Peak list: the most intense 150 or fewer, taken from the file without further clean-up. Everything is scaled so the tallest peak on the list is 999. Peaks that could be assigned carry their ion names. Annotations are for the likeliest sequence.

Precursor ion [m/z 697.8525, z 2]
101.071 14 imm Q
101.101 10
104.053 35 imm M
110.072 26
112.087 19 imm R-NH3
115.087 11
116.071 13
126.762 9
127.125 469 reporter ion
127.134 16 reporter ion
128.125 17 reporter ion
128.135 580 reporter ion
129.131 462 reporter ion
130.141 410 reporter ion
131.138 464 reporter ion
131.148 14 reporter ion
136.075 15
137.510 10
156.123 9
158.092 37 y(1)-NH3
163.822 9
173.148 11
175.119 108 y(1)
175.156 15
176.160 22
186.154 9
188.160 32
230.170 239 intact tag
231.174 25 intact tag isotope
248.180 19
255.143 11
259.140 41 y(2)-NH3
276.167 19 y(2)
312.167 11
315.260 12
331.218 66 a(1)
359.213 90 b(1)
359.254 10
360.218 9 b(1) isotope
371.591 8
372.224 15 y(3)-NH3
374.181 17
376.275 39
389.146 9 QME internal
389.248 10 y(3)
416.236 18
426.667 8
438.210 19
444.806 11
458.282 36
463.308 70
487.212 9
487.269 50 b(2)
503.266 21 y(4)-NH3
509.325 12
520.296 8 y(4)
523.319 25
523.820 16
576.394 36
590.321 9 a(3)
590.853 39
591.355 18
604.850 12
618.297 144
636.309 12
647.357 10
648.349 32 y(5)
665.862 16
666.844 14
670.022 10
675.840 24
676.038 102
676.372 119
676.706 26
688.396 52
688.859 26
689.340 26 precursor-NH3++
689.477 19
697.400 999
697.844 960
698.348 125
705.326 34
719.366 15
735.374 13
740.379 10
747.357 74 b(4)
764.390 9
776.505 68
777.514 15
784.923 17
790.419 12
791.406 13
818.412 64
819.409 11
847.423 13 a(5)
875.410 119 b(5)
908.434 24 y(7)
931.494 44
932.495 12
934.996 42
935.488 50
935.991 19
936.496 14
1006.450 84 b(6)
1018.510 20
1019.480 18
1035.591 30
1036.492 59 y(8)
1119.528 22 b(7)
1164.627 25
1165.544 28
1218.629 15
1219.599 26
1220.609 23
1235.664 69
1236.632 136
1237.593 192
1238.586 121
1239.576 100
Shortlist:
1) [TMT6plex]-EQMEQMLTR (secure)
Monoisotopic mass: 1393.6897 Da | Mass error: +0.6 ppm | Bonds covered: 7 of 8 | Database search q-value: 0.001 | Source protein: Glutamine rich 1 (QRICH1, E1BTP9) | Observed mass: 1393.690 Da | Residues the ladder does not order: M3-E4

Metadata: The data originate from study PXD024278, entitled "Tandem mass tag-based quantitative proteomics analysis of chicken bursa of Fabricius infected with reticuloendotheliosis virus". The sample is from Gallus gallus. Proteolysis was carried out with trypsin. Acquisition: HCD on Q Exactive Plus.